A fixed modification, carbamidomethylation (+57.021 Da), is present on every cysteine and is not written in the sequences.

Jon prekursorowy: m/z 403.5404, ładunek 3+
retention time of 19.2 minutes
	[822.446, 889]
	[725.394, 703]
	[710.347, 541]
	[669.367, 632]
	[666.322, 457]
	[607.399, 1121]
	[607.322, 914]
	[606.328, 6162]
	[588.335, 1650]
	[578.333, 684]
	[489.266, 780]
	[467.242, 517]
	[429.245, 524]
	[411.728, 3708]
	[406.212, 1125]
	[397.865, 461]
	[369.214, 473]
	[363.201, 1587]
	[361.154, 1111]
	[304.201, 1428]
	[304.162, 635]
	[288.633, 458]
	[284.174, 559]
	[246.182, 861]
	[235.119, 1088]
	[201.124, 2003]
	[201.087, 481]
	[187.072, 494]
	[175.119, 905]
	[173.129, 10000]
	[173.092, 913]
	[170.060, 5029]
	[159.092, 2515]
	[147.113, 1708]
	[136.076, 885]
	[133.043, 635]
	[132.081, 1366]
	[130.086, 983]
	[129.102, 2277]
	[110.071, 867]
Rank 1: WAEPHVENVK, probability 0.99
Mods: none
Molecular formula: C55H81N15O16
Calculated mass: 1207.5986 Da
Explained intensity: 32%
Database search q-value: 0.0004
Precursor neutral mass: 1207.599 Da
Fragment annotation:
110.071	Imm-H
129.102	y1-H2O
130.086	y1-NH3
147.113	y1
159.092	Imm-W
246.182	y2
363.201	y6^2
397.865	precursor-NH3^3
411.728	y7^2
467.242	y8-H2O^2
489.266	y4
588.335	y5
725.394	y6
822.446	y7

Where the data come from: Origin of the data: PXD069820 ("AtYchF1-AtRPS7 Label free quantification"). The biological source of the sample is Arabidopsis thaliana. Sample details: material: whole seedlings; time: 11 days old. Cleavage enzyme: trypsin. Measured on Orbitrap Fusion Lumos (HCD).